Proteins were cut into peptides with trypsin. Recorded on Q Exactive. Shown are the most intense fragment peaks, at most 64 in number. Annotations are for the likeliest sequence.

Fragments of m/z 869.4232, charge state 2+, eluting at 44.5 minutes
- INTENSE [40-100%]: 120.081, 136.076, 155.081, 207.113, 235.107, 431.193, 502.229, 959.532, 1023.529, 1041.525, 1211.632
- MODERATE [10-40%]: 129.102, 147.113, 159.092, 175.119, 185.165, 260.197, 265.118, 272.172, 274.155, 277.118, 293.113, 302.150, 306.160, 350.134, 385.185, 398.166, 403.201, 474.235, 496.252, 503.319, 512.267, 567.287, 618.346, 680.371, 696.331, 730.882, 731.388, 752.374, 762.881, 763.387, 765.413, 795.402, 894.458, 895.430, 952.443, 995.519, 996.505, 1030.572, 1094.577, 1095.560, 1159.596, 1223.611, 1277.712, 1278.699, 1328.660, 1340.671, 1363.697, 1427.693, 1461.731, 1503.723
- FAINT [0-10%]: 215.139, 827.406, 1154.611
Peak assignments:
mz,ion
147.11,y1
260.20,y2
503.32,y4
618.35,y5
765.41,y6
894.46,y7
1041.53,y8
1154.61,y9
1211.63,y10
1340.67,y11
1503.72,y12
752.37,y12^2+
235.11,b2
398.17,b3
129.10,y1-H2O
512.27,y8-H2O^2+
207.11,a2
350.13,int. YEG
120.08,F immonium
136.08,Y immonium
Putative peptide: SFYEGLFEFDKDLK
Match confidence: confident, 99%
Calculated mass: 1736.8298 Da
Precursor mass error: +1.2 ppm
Cleavages seen: 11 of 13
Measured neutral mass: 1736.832 Da
Probably co-isolated: LVPGFEAPVM[+15.9949]LAYSAR, charge 2, m/z 868.96; its peaks: y1 175.12, y4 496.25, y5 567.29, y6 680.37, y7 827.41, y9 1023.53, y11 1223.61, y13 1427.69